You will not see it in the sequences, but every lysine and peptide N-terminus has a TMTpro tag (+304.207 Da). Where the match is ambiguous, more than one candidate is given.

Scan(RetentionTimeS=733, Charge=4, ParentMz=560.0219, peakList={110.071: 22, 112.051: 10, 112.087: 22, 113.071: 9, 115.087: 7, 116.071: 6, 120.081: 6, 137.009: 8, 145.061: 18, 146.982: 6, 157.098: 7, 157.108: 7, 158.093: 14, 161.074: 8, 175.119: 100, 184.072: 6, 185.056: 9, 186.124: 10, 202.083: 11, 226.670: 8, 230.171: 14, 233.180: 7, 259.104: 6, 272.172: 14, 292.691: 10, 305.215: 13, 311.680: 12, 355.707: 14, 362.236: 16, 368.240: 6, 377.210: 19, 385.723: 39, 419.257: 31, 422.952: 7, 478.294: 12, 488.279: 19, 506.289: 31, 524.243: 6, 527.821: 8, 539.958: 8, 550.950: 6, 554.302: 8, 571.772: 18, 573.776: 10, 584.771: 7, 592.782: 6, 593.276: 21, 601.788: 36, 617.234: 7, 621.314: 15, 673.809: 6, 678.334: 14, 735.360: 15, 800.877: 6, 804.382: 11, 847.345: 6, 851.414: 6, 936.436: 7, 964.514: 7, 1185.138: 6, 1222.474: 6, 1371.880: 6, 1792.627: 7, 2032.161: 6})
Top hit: GGSN[Deamidated]GGSNVGMEDGERPRR - 99%
PTMs: deamidation on N4
Elemental formula: C81[13C]7H146N30[15N]2O34S
Calculated mass: 2236.0575 Da
Intensity explained: 61%
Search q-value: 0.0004
Source protein: Protein PRRC2A (PRRC2A, P48634)
Observed mass: 2236.058 Da
Order not shown by the fragments: S7-N8, G10-D13, G14-E15, R16-R18
Annotation:
y1 175.119
y6++ 385.723
y10++ 601.788
b2 419.257
b3 506.289
Imm-R-NH3 112.087
y10-NH3++ 593.276
y6-NH3++ 377.210
b3-H2O 488.279
GS internal 145.061
b1 362.236
b6 735.360
b4 621.314
b5 678.334
y1-NH3 158.093
intact tag 305.215
a3 478.294
SN internal 202.083
b7-H2O 804.382
y4++ 292.691
VG internal 157.098
y1-H2O 157.108
b8 936.436
GSN internal 259.104
y10-H2O++ 592.782
SN-H2O internal 184.072

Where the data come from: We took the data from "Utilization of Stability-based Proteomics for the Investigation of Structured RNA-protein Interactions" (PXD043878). Species sampled: Homo sapiens. Sample conditions: strain: LNCaP; material: nuclear lysate. Proteolytic enzyme: trypsin. These are HCD spectra acquired on Orbitrap Exploris 480.